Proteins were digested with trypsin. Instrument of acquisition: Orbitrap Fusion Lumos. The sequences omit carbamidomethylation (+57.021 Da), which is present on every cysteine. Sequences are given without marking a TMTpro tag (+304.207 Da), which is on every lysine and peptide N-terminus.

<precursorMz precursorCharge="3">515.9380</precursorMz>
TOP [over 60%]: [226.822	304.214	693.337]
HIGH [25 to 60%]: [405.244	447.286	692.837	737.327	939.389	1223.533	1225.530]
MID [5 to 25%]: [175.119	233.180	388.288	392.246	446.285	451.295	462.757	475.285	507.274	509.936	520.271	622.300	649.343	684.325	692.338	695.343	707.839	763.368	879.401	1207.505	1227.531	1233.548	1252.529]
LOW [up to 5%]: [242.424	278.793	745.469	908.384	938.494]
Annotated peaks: 175.119 y1; 304.214 y2++; 405.244 y4++; 462.757 y5++; 520.271 y6++; 392.246 b1; 507.274 b2; 622.300 b3; 737.327 b4; 939.389 b6; 509.936 precursor-H2O+++
Hits:
1) SDDDSDKR (99%)
PTMs: only the fixed ones | Formula: C50[13C]14H106N14[15N]4O25 | Precursor mass error: -0.4 ppm | Backbone bonds with an ion: 6 of 7 | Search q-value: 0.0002 | Order not fixed by the main ion series: S5-D6